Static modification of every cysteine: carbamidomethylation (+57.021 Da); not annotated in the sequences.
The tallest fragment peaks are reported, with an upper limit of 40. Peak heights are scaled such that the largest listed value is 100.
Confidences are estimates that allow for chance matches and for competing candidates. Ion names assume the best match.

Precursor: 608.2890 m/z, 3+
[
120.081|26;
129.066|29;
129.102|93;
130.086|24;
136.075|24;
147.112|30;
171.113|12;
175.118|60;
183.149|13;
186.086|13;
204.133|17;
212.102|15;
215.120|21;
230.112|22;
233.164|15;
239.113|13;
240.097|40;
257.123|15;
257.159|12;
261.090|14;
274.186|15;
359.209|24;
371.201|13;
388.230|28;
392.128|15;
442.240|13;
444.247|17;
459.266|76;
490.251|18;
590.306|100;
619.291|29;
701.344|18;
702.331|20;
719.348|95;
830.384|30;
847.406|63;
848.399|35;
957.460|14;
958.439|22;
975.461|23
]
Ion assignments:
175.118	y_1
274.186	y_2
388.230	y_3
459.266	y_4
590.306	y_5
719.348	y_6
847.406	y_7
975.461	y_8
359.209	b_3
490.251	b_4
619.291	b_5
848.399	b_7
257.159	y_2-NH3
371.201	y_3-NH3
442.240	y_4-NH3
701.344	y_6-H2O
957.460	y_8-H2O
702.331	b_6-H2O
830.384	b_7-H2O
958.439	b_8-H2O
186.086	internal AN
212.102	internal TQ-H2O
230.112	internal TQ
257.123	internal QQ
261.090	internal ME
392.128	internal MME
Best match: KVMMETQQQEMANVR
Conf.: 99%
Modified residues: none
Chemical formula: C73H127N23O25S3
Calculated monoisotopic mass: 1821.8536 Da
Mass error: -4.6 ppm
Matched intensity: 68%
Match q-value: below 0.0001
Source protein: Synaptonemal complex protein 3 (Sycp3, P70281)
Organism: Mus musculus
Measured neutral mass: 1821.845 Da

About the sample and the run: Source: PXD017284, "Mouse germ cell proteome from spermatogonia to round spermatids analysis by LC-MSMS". Sample origin: Mus musculus. Digest: trypsin. Instrument: Q Exactive HF (fragmentation by HCD).